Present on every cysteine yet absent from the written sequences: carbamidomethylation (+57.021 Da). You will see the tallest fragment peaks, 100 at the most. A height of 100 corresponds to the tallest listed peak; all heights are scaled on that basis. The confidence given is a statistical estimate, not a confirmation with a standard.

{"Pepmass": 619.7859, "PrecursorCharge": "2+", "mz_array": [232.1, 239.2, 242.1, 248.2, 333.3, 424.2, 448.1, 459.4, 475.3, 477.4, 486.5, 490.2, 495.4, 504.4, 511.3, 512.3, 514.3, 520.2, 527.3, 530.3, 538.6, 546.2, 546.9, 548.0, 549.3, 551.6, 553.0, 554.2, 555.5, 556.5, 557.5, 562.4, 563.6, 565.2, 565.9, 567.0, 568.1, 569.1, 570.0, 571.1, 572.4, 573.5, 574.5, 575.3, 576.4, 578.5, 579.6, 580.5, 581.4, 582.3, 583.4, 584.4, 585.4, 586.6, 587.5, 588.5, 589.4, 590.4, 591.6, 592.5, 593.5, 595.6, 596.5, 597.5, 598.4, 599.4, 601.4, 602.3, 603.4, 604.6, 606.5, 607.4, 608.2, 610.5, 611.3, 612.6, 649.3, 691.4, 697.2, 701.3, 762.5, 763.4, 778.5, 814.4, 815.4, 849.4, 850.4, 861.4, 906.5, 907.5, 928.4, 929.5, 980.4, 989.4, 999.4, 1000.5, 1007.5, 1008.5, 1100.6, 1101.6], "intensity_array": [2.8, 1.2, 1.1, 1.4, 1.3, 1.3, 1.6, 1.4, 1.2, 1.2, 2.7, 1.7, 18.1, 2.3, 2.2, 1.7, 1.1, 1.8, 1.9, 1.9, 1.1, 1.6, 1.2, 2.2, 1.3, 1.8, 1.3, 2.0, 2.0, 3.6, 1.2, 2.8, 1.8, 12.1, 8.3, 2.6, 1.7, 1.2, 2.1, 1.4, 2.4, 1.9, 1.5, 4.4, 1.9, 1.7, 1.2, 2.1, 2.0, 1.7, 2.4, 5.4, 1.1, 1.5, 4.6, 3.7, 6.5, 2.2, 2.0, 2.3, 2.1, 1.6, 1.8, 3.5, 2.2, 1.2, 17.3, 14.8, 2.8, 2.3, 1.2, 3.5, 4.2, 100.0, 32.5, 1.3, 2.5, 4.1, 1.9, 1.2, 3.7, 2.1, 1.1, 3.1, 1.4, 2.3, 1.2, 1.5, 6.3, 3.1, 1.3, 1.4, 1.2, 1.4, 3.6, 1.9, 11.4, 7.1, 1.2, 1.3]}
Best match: ACTGSAENSLTK (99%)
Modified residues: only the fixed ones
Theoretical neutral mass: 1237.5609 Da
Precursor error: -2.9 ppm
Explained intensity: 42%
Cleavages seen: 7 of 11
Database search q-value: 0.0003
Observed mass: 1237.557 Da
Order not shown by the fragments: N8-K12
Assigned peaks: 562.4 y5 | 691.4 y6 | 762.5 y7 | 849.4 y8 | 906.5 y9 | 1007.5 y10 | 504.4 y10 2+ | 584.4 y11 2+ | 232.1 b2 | 495.4 y10-H2O 2+ | 649.3 a7 | 610.5 precursor-H2O 2+ | 850.4 y8 iso1 | 907.5 y9 iso1 | 1008.5 y10 iso1

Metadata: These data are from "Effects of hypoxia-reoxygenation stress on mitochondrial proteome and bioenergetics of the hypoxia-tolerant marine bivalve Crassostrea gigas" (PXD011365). Species sampled: Magallana gigas. Sample conditions: material: gill mitochondria; extract: phosphoprotein-enriched mitochondrial proteins. Proteins were subjected to digestion with trypsin. Expect fragment mass errors of up to 0.5 m/z.